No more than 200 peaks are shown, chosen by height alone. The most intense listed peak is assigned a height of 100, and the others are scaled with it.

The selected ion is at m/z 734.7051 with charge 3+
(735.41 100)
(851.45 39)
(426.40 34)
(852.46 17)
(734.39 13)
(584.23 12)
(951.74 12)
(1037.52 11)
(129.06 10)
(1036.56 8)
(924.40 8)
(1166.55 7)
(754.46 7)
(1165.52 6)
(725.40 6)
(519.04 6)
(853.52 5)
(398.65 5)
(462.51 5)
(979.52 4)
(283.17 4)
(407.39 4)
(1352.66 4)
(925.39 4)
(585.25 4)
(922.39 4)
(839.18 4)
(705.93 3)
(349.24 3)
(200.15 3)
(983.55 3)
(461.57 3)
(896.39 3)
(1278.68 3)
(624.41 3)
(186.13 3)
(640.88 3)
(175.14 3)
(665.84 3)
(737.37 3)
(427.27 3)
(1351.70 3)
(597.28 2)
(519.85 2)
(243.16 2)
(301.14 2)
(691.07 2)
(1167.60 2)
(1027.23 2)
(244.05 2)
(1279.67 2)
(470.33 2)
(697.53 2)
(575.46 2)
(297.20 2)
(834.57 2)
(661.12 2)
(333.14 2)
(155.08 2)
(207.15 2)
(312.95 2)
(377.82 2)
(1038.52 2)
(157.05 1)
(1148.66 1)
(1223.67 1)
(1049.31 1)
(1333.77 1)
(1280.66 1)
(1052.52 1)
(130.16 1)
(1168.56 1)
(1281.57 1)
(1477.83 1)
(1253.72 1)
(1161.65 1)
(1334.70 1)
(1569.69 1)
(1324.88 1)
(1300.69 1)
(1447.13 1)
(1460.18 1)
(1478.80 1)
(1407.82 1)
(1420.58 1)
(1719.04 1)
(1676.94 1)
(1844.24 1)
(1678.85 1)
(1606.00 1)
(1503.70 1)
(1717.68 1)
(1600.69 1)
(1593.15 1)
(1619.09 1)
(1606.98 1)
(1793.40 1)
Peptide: DGKPQAQAQLEGGAPGLGGHGTR
Estimated confidence: secure
Lower-ranked matches: none close
Molecular formula: C91H148N32O32; Calculated monoisotopic mass: 2201.0937 Da; Precursor error: -0.1 ppm; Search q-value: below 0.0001; Protein: Leucine-rich repeat-containing protein 24 (Lrrc24, Q8BHA1); Species: Mus musculus; Measured neutral mass: 2201.093 Da; Stretches of unproven order: D1-K3, P4-Q5, G21-T22
Fragment assignments: 851.45 is y9; 426.40 is y9 2+; 852.46 is y9 M+1; 584.23 is y6; 951.74 is y20 2+; 1037.52 is b10; 1036.56 is y12; 924.40 is b9; 1166.55 is b11; 754.46 is y8; 1165.52 is y13; 725.40 is b7; 519.04 is y12 2+; 398.65 is b8 2+; 979.52 is y11; 283.17 is b3-H2O; 925.39 is b9 M+1; 585.25 is y6 M+1; 922.39 is y10; 839.18 is y18 2+; 349.24 is y7 2+; 1278.68 is y14; 640.88 is b13 2+; 175.14 is y1; 737.37 is y8-NH3; 1351.70 is b14; 597.28 is b6; 301.14 is b3; 1167.60 is b11 M+1; 1279.67 is y14 M+1; 470.33 is y4; 333.14 is y3; 155.08 is b2-H2O; 377.82 is y8 2+; 1038.52 is b10 M+1; 157.05 is y1-H2O; 1223.67 is b12; 1280.66 is b13; 1281.57 is b13 M+1; 1477.83 is y16; 1478.80 is y16 M+1; 1676.94 is y18

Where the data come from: Species of origin: Mus musculus. Sample conditions: strain: Swiss; material: brain synaptic membrane fraction; time: postnatal day 15. Enzyme: trypsin. Instrument: Orbitrap Fusion, HCD. Low-resolution MS/MS; allow 0.5 m/z on fragment masses.